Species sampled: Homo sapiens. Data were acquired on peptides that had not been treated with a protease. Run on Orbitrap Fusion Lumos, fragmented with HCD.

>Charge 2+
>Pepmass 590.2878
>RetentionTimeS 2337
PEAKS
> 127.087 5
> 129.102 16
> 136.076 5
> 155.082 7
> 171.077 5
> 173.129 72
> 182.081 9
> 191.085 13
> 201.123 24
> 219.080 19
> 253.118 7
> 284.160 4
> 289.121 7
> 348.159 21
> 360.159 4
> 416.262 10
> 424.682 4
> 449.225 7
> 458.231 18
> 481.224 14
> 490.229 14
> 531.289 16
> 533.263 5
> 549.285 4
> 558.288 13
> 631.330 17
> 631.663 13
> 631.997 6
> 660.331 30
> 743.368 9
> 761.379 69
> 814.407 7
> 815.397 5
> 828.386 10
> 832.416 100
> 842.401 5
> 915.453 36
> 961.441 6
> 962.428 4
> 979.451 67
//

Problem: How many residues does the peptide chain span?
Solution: Residues: 10.

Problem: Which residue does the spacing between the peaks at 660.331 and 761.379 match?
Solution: Observed difference: 101.048. Matching residue: threonine (T). Residue mass: 101.048.

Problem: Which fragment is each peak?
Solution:
y7 832.416
a2 173.129
y6 761.379
y8 979.451
y8-64 915.453
y5 660.331
b2 201.123
b3 348.159
internal-M(+15.99)A 219.080
y8-64^2 458.231
y4 531.289
y8^2 490.229
y8-18^2 481.224
p-64^2 558.288
internal-M(+15.99)A-28 191.085
y3 416.262
y6-18 743.368
y7-18 814.407
y8-18 961.441
y7-17 815.397
b3-64 284.160
y8-17 962.428

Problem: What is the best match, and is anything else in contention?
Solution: SIM(+15.99)ATEDRQL (high, 99%)

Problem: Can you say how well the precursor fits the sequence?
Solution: The calculated value is m/z 590.2873, and the resulting error is +0.8 ppm.

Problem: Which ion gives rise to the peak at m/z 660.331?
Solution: The peak at m/z 660.331 belongs to y5, i.e. the last 5 residues (EDRQL), charge 1+.